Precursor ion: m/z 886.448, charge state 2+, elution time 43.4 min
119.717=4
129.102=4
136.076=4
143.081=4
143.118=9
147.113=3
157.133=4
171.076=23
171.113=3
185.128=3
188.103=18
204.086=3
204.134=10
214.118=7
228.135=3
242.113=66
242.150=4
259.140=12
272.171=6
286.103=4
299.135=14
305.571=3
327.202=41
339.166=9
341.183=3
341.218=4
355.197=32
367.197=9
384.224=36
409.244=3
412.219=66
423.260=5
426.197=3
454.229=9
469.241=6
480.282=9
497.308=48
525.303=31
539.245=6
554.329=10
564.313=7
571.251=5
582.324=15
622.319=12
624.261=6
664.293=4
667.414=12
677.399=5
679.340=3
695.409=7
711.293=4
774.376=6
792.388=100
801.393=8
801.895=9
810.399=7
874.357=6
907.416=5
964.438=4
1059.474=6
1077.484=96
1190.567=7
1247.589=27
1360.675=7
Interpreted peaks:
y1+ 147.113
y2+ 204.134
y3+ 367.197
y4+ 454.229
y6+ 622.319
y7+ 679.340
y8+ 792.388
y9+ 907.416
y10+ 964.438
y11+ 1077.484
y11++ 539.245
y12+ 1190.567
y13+ 1247.589
y14+ 1360.675
y17++ 801.393
b2+ 171.113
b4+ 341.183
b5+ 412.219
b6+ 525.303
b7+ 582.324
b8+ 695.409
y1-H2O+ 129.102
y8-H2O+ 774.376
y11-H2O+ 1059.474
b7-H2O+ 564.313
b8-H2O+ 677.399
a2+ 143.118
a5+ 384.224
a6+ 497.308
a7+ 554.329
a8+ 667.414
internal P(+15.99)G-CO 143.081
internal AI-CO 157.133
internal P(+15.99)G 171.076
internal AI 185.128
internal P(+15.99)GA 242.113
internal GAI 242.150
internal P(+15.99)GD 286.103
internal P(+15.99)GPA 339.166
internal LP(+15.99)GA 355.197
internal P(+15.99)GPAS 426.197
imm(Y) 136.076
y17++ iso1 801.895
Call: GLP(+15.99)GAIGLP(+15.99)GDP(+15.99)GPASYGK, 0.75
Precursor neutral mass: 1770.881 Da

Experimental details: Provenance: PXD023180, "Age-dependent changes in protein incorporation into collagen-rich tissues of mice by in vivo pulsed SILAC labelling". Species sampled: Mus musculus. Conditions of this sample: treatment: pulsed SILAC heavy lysine diet. Proteolytic enzyme: trypsin. Fragmentation was carried out by HCD.